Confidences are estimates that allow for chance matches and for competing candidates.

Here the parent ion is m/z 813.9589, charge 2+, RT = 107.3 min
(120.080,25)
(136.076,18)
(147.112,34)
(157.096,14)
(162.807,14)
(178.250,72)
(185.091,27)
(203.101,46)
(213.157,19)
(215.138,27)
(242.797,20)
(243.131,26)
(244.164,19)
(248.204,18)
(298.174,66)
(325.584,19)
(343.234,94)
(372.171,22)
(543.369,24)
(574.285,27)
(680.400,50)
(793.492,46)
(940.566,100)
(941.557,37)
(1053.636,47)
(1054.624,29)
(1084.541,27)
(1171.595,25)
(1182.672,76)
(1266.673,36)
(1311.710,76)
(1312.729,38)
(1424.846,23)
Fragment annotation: y1 +K (147.112); y3 +PV (343.234); y6 +HSL (680.400); y7 +L (793.492); y8 +F (940.566); y9 +I (1053.636); y10 +E (1182.672); y11 +E (1311.710); b2 +TT (203.101); b9 (1084.541); b10 +S (1171.595); b2-H2O (185.091); b3-H2O (298.174); b11-H2O (1266.673); internal TI (215.138); internal IE (243.131); internal IEE (372.171); imm F (120.080)
Match: TTIEEIFLHSLPVK, probability 99%
Molecular formula: C76H123N17O22
Calculated mass: 1625.9029 Da
Mass error: +0.2 ppm
Intensity explained: 69%
Bonds covered: 11 of 13
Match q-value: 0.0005
Neutral mass: 1625.903 Da
Order not shown by the fragments: P12-V13

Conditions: Sample conditions: organism: Saccharomyces cerevisiae. The enzyme used for digestion was trypsin. These are HCD spectra.